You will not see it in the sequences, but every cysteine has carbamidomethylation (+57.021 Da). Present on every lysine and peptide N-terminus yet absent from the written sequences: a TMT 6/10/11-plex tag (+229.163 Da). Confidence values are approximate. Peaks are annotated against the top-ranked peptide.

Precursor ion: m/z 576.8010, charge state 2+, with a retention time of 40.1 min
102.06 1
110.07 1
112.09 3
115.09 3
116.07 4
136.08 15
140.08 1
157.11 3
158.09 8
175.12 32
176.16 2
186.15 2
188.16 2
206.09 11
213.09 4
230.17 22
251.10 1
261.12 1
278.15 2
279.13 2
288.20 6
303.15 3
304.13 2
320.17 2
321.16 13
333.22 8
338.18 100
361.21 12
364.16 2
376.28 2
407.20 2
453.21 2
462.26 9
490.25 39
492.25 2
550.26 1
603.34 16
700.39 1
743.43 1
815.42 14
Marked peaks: {"y1 +R": 175.12, "y2 +Y": 338.18, "y3 +D": 453.21, "y4 +P": 550.26, "b1 +M": 361.21, "b2 +E": 490.25, "b3 +L": 603.34, "b4 +P": 700.39, "b5 +D": 815.42, "y1-H2O": 157.11, "y1-NH3": 158.09, "y2-H2O": 320.17, "y2-NH3": 321.16, "a1": 333.22, "a2": 462.26, "internal-PD": 213.09, "imm(E)": 102.06, "imm(R-NH3)": 112.09, "imm(Y)": 136.08, "tag ion": 230.17}
Plausible peptides: {"MELPDYR": 0.99}
Modified residues: only the fixed ones
Monoisotopic mass: 1151.5848 Da
Matched intensity: 85%
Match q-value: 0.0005
Protein match: NADH dehydrogenase [ubiquinone] 1 beta subcomplex subunit 3 (Ndufb3, Q9CQZ6)
Residues the ladder does not order: none

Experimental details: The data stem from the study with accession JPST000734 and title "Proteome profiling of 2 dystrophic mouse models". Taxon: Mus musculus. Experimental condition: strain: C57BL/6 background; material: tibialis anterior muscle; health: mixed: healthy and Duchenne muscular dystrophy models; time: 80 weeks of age; multiplexed genotypes: wild type, mdx, mdx52 (3 mice each); fraction: IEF fraction 24. Peptides were generated by digestion with trypsin. Fragmentation by HCD; spectra measured on Q Exactive.